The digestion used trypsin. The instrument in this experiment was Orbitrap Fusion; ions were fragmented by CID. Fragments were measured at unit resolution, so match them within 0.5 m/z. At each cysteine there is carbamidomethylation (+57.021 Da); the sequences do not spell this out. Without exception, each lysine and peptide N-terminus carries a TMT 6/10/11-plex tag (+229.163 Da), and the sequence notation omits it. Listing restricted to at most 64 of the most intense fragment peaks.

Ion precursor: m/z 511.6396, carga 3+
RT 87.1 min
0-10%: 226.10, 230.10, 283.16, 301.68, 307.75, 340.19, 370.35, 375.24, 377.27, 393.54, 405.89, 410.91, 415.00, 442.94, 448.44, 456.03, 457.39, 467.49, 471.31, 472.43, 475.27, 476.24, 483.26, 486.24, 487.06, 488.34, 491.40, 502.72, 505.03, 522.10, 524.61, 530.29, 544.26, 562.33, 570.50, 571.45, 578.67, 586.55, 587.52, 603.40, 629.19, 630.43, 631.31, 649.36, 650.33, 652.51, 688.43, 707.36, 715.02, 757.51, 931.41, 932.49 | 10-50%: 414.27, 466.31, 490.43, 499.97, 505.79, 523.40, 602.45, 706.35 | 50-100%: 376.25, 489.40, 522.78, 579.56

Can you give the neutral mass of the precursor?
Applying (m/z − 1.00728) × 3 yields 1531.897 Da.

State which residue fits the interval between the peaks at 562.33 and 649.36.
gap=87.03; residue=serine (S); residue mass=87.03

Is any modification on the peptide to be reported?
No.

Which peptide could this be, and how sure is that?
#1 SSASSGPQILK, 99%

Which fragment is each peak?
y3^2+	301.68
y1	376.25
y1 M+1	377.27
y5^2+	414.27
y6^2+	442.94
b8^2+	466.31
b3	475.27
b3 M+1	476.24
y7^2+	486.24
y2	489.40
y2 M+1	490.43
p-H2O^3+	505.79
b9^2+	522.78
b4	562.33
b10-H2O^2+	570.50
b10^2+	579.56
y3	602.45
y3 M+1	603.40
b5	649.36
b5 M+1	650.33
b6	706.35
b6 M+1	707.36
b8	931.41
b8 M+1	932.49